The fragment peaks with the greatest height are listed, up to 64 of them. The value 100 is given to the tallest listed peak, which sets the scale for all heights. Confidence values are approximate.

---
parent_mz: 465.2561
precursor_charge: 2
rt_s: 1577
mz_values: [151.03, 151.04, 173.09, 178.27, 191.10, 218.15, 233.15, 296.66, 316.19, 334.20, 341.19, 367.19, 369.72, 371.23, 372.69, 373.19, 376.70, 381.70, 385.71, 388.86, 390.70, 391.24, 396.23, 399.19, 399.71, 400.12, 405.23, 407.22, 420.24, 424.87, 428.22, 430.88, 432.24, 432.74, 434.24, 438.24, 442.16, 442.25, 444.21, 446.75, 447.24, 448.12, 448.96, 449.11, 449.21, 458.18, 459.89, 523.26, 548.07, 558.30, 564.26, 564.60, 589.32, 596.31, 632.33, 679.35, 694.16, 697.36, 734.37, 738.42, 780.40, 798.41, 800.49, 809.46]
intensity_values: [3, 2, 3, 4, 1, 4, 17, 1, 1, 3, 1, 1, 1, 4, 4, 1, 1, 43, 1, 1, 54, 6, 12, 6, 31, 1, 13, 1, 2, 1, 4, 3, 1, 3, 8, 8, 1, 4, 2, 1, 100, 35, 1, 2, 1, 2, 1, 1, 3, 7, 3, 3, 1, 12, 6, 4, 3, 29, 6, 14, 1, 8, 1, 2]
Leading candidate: SPRSPATTL
Probability: 65%
Other contenders: PRSSPATTL, probability 35%
Observed mass: 928.498 Da
Assignments, assuming the first:
y(2) 233.15
y(3) 334.20
y(4) 405.23
y(6) 589.32
b(3) 341.19
b(4) 428.22
b(6) 596.31
b(7) 697.36
b(8) 798.41
b(8) 2+ 399.71
y(3)-H2O 316.19
b(7)-H2O 679.35
b(8)-H2O 780.40
b(8)-H2O 2+ 390.70

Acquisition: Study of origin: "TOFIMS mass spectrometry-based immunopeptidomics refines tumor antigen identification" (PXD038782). Sample origin: Homo sapiens. Recorded for this sample: extract: HLA ligand immunoaffinity purification; method: Orbitrap Fusion Lumos DDA. No protease digestion was performed before the peptides were measured. The peptide ions were fragmented by CID.